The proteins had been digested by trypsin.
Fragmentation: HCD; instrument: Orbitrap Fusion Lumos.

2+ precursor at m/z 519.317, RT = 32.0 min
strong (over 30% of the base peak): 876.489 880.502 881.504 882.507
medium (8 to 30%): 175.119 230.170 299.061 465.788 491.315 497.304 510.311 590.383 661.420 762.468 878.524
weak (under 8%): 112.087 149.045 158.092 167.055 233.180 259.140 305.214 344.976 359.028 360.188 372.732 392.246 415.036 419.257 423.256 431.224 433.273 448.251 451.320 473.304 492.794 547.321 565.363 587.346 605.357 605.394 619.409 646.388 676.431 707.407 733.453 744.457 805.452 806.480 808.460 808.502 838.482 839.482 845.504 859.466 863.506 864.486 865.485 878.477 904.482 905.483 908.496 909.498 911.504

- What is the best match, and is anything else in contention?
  {"(+304.21)-SVVATTR": "near certain"}

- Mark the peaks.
  175.119 y1 | 448.251 y4 | 547.321 y5 | 646.388 y6 | 392.246 b1 | 491.315 b2 | 590.383 b3 | 661.420 b4 | 762.468 b5 | 158.092 y1-NH3 | 259.140 y2-NH3 | 360.188 y3-NH3 | 431.224 y4-NH3 | 473.304 b2-H2O | 744.457 b5-H2O | 845.504 b6-H2O | 510.311 precursor-H2O^2+ | 112.087 imm. R-NH3 | 305.214 tag ion

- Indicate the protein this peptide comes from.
  Zinc finger CCCH-type antiviral protein 1 (ZC3HAV1, Q7Z2W4), residues 63 to 69.